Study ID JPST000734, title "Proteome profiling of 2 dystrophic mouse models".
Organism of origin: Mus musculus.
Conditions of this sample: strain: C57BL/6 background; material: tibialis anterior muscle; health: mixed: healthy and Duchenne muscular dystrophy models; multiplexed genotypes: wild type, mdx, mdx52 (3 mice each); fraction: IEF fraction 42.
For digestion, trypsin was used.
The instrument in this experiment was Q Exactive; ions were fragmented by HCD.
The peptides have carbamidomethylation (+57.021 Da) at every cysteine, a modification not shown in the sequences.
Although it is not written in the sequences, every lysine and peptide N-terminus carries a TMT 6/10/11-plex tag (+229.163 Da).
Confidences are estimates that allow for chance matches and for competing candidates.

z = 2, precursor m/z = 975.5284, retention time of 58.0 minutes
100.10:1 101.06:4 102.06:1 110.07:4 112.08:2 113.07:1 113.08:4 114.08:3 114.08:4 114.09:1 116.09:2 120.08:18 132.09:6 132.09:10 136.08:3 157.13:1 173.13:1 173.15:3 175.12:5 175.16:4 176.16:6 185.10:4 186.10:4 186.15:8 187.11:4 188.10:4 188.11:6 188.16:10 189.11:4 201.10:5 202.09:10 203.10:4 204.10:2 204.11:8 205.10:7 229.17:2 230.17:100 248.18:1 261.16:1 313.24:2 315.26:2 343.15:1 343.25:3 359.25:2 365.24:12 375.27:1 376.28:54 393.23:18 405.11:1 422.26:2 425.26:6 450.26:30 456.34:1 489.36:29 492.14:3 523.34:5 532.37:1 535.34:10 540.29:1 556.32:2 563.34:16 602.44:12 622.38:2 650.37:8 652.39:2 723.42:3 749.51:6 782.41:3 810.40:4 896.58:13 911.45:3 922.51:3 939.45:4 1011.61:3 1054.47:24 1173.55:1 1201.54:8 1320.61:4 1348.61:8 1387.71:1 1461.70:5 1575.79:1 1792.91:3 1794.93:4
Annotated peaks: [(376.28, "y1 +K"), (489.36, "y2 +L"), (602.44, "y3 +I"), (749.51, "y4 +F"), (896.58, "y5 +F"), (1011.61, "y6 +D"), (1387.71, "y9 +SCE"), (393.23, "b1 +Y"), (450.26, "b2 +G"), (563.34, "b3 +L"), (650.37, "b4 +S"), (810.40, "b5 +C"), (939.45, "b6 +E"), (1054.47, "b7 +D"), (1201.54, "b8 +F"), (1348.61, "b9 +F"), (1461.70, "b10 +I"), (359.25, "y1-NH3"), (365.24, "a1"), (422.26, "a2"), (535.34, "a3"), (622.38, "a4"), (782.41, "a5"), (911.45, "a6"), (1320.61, "a9"), (261.16, "int FI"), (405.11, "int CED"), (492.14, "int SCED"), (102.06, "imm E"), (120.08, "imm F"), (136.08, "imm Y"), (230.17, "whole tag")]
Call: YGLSCEDFFILK
Probability: 99%
Formula: C86[13C]8H142N16[15N]2O24S
Calculated monoisotopic mass: 1949.0374 Da
Matched intensity: 68%
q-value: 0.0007
Protein match: N-acyl-phosphatidylethanolamine-hydrolyzing phospholipase D (Napepld, Q8BH82)
Protein positions: 368-379
Taxon: Mus musculus
Measured neutral mass: 1949.042 Da
Order not fixed by the main ion series: none